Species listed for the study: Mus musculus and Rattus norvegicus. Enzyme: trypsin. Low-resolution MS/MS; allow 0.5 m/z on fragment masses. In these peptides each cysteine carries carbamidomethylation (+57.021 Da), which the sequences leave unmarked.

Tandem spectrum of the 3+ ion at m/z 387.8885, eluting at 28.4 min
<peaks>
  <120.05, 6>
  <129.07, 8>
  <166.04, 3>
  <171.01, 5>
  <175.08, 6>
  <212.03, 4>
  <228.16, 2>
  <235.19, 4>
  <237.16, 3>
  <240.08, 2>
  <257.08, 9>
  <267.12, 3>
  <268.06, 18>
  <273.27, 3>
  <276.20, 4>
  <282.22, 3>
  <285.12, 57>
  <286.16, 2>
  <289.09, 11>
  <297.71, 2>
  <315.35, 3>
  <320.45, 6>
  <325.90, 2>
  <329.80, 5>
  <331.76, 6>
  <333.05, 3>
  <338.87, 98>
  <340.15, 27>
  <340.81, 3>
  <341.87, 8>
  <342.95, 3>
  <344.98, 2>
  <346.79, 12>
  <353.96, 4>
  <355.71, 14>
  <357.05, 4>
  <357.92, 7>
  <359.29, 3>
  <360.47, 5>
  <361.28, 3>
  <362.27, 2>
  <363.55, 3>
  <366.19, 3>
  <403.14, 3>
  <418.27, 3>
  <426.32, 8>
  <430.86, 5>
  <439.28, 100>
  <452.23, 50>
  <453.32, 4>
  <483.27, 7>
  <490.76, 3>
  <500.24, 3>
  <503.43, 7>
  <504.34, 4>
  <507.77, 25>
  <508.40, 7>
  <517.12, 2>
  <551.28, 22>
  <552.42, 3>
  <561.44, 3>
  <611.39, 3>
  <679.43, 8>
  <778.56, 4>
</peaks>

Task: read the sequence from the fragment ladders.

Precursor: m/z 387.8885; charge: 3+; neutral mass: 1160.644 Da.

The y ions, taken from the C-terminus, build up from water plus a proton (19.018):
y1 175.08: +156.06 = R
y2 289.09: +114.01 = N
y3 452.23: +163.14 = Y
y4 551.28: +99.05 = V
y5 679.43: +128.15 = K/Q
End of the y ladder to MH+: 482.22 = a gap, left open

b series, reading in from the N-terminus, initial value a proton (1.007):
b2 285.12: +284.11 = tentatively F + H, or H + M(+15.99), or K/Q + R, order unknown
b4 483.27: +198.15 = tentatively P + T, or V + V, order unknown
b5 611.39: +128.12 = K/Q

These singly charged ions give only part of the sequence: {284.11}{198.15}(K/Q)VYNR.

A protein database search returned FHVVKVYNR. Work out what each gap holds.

FH accounts for the 284.11 gap (calc. 284.127).
VV accounts for the 198.15 gap (calc. 198.137).
The whole peptide comes to 1160.645 Da, against 1160.644 measured.

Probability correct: 0.99
What each peak is: 175.08 (y1); 257.08 (a2); 268.06 (b2-NH3 or y4-NH3(2+)); 276.20 (y4(2+)); 285.12 (b2); 289.09 (y2); 338.87 (y8(3+)); 340.15 (y5(2+)); 346.79 (b6-H2O(2+)); 355.71 (b6(2+)); 366.19 (b3-H2O); 439.28 (y7(2+)); 452.23 (y3); 453.32 (y3 isotope); 483.27 (b4); 507.77 (y8(2+)); 551.28 (y4); 552.42 (y4 isotope); 611.39 (b5); 679.43 (y5)